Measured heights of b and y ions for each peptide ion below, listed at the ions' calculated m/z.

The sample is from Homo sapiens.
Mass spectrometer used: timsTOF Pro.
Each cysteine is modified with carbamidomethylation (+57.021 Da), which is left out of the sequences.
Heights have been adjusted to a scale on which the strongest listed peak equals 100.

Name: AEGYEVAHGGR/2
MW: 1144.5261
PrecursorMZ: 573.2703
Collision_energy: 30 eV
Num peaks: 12
258.108 12 b3
289.162 18 y3
421.172 27 b4
426.221 100 y4
497.258 74 y5
550.214 38 b5
596.326 67 y6
720.320 17 b7
725.369 34 y7
888.432 20 y8
945.454 53 y9
971.422 16 b10

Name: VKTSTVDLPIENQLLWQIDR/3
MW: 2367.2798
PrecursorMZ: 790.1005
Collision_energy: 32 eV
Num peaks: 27
359.188 84 y5^2
403.230 58 y3
415.730 66 y6^2
517.298 53 b5
531.289 62 y4
592.332 70 b11^2
616.366 26 b6
649.354 88 b12^2
713.383 89 b13^2
714.386 62 y11^2
717.368 82 y5
731.393 51 b7
762.912 37 y12^2
769.925 43 b14^2
826.467 89 b15^2
830.452 100 y6
844.477 12 b8
919.507 80 b16^2
943.536 25 y7
983.536 13 b17^2
1054.614 24 b10
1071.595 45 y8
1183.657 91 b11
1185.637 37 y9
1314.680 33 y10
1425.758 32 b13
1427.764 33 y11

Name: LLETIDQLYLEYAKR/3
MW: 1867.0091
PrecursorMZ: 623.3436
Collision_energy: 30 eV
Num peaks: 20
227.175 73 b2
303.214 41 y2
374.251 46 y3
457.266 42 b4
537.314 49 y4
592.327 23 y9^2
649.841 46 y10^2
666.357 9 y5
706.383 62 y11^2
756.906 84 y12^2
779.441 49 y6
813.435 8 b7
821.428 100 y13^2
877.970 52 y14^2
926.519 16 b8
942.504 38 y7
1055.588 41 y8
1183.647 34 y9
1298.674 27 y10
1411.758 19 y11

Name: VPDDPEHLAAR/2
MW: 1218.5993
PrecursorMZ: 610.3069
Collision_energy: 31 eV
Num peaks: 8
427.182 100 b4
430.277 73 y4
524.235 52 b5
567.336 22 y5
793.432 22 y7
908.458 67 y8
1023.485 22 y9
1120.538 25 y10

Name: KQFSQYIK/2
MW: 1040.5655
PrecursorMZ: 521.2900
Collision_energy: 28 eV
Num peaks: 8
260.197 49 y2
404.229 11 b3
551.319 27 y4
638.351 67 y5
782.383 25 b6
785.419 82 y6
895.467 75 b7
913.478 100 y7

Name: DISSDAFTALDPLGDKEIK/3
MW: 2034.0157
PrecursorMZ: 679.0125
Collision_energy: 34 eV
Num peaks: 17
229.118 100 b2
403.182 70 b4
450.263 38 y8^2
517.334 12 y4
650.361 46 y12^2
689.383 25 y6
723.896 41 y13^2
759.414 55 y14^2
802.467 32 y7
899.520 65 y8
903.960 65 y17^2
908.400 22 b9
960.502 59 y18^2
1014.547 27 y9
1127.631 14 y10
1198.668 38 y11
1446.784 22 y13

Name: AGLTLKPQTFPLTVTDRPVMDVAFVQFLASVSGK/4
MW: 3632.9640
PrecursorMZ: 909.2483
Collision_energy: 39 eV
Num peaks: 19
477.267 79 y5
548.304 65 y6
584.377 35 b6
661.388 12 y7
734.432 53 b14^2
808.456 26 y8
910.536 13 b9
920.520 12 b17^2
936.515 27 y9
1018.581 12 b19^2
1035.583 23 y10
1057.604 54 b10
1084.064 50 y20^2
1141.614 36 b21^2
1226.667 100 b23^2
1300.201 54 b24^2
1352.757 63 y13
1413.765 27 b26^2
1683.932 69 b16

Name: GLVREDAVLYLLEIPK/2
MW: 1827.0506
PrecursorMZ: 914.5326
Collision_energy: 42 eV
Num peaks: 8
670.352 23 b6
840.457 100 b8
875.524 80 y7
953.541 91 b9
1116.605 25 b10
1273.740 100 y11
1471.816 23 b13
1584.900 89 b14

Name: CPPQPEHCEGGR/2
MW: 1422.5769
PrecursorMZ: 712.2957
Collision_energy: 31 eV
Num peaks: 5
289.162 78 y3
483.202 100 b4
715.294 59 y6
941.389 55 y8
1166.501 65 y10

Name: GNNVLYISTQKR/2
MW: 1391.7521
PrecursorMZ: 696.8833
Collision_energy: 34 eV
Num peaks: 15
286.115 29 b3
385.183 39 b4
431.272 35 y3
498.267 16 b5
532.320 50 y4
619.352 97 y5
661.330 100 b6
732.436 52 y6
774.414 21 b7
895.500 29 y7
1008.584 45 y8
1090.553 20 b10
1107.652 5 y9
1218.648 23 b11
1221.695 22 y10

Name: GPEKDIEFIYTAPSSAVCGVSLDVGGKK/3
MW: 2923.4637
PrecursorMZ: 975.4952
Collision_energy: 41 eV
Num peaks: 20
389.251 53 y4
412.219 36 b4
515.266 36 b9^2
640.330 40 b6
682.840 37 b12^2
803.462 65 y8
866.949 97 y18^2
903.451 36 b17^2
959.552 45 y10
1029.525 20 b9
1078.556 48 y21^2
1119.583 27 y11
1192.589 45 b10
1218.651 39 y12
1219.083 100 b23^2
1289.688 39 y13
1364.673 11 b12
1463.752 35 y15
1560.805 24 y16
1635.790 37 b15

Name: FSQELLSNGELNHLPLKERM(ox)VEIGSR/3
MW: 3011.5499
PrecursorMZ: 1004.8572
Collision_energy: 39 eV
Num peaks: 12
610.824 19 y10^2
667.366 100 y11^2
715.893 65 y12^2
840.423 78 b15^2
896.965 50 b16^2
897.986 52 y15^2
919.452 58 b8
1204.639 38 y21^2
1220.642 20 y10
1333.726 49 y11
1347.700 8 b23^2
1679.839 29 b15

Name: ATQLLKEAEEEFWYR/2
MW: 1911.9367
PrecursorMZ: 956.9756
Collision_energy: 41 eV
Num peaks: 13
338.182 78 y2
414.235 54 b4
524.262 87 y3
527.319 100 b5
671.330 85 y4
784.456 48 b7
855.493 33 b8
984.536 13 b9
1058.458 70 y7
1129.495 31 y8
1258.537 34 y9
1386.632 13 y10
1499.717 43 y11

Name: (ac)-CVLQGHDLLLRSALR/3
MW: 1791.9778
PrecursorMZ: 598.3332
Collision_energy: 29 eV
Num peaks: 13
414.774 43 y7^2
426.687 100 b7^2
446.272 52 y4
471.316 97 y8^2
483.229 44 b8^2
600.281 58 b5
602.373 54 y5
715.457 60 y6
828.541 36 y7
852.367 69 b7
941.625 71 y8
965.451 41 b8
1078.535 47 b9